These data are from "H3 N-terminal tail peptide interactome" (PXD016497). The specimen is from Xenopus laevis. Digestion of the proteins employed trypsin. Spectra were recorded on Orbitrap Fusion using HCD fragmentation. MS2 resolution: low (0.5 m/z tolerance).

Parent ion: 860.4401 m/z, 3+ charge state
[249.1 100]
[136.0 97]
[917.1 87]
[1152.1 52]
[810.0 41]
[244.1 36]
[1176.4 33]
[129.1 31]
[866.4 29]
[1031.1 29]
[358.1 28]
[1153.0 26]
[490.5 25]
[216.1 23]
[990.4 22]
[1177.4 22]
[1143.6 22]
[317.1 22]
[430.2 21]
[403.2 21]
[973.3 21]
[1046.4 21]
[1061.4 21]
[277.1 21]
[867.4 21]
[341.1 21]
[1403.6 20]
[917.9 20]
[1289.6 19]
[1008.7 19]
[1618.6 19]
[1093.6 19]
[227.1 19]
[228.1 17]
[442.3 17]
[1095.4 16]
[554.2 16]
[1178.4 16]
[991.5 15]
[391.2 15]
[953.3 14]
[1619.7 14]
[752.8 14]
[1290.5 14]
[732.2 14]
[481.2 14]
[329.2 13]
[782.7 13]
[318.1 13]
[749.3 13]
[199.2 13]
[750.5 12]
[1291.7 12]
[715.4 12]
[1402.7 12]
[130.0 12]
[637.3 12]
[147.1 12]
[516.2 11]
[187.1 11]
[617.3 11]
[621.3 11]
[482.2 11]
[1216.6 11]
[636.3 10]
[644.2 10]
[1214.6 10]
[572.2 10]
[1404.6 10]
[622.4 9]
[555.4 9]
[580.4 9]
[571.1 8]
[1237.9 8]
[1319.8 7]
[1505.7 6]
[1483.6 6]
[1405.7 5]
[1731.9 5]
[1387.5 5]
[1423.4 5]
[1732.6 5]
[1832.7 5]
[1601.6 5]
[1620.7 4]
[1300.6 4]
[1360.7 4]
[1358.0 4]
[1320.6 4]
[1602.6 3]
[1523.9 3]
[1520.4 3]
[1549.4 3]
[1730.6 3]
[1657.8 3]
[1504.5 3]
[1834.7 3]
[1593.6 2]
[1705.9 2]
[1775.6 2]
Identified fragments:
147.1  y1 +K
403.2  y4 +NAA
516.2  y5 +L
732.2  y7 +CL
1046.4  y10 +GKE
580.4  y11++ +L
1403.6  y13 +DE
1504.5  y14 +T
752.8  y14++
1618.6  y15 +N
810.0  y15++
1731.9  y16 +I
866.4  y16++
1832.7  y17 +T
917.1  y17++
973.3  y18++ +L
1095.4  y20++ +EN
1152.1  y21++ +N
277.1  b2 +YI
391.2  b3 +N
1176.4  b10
129.1  y1-H2O
715.4  y7-NH3
1601.6  y15-NH3
637.3  b11-H2O++
1402.7  b12-H2O
249.1  a2
136.0  Imm-Y
1177.4  b10 13C
1404.6  y13 13C
1602.6  y15-NH3 13C
1619.7  y15 13C
ID: YINENLTINTDELGKECLLNAAK
Estimated confidence: 99%
Alternatives: none found
Mods: none
Chemical formula: C111H183N29O39S
Calculated mass: 2578.2949 Da
Precursor mass error: +1.4 ppm
Explained intensity: 48%
Bond coverage: 14 of 22
Neutral mass: 2578.298 Da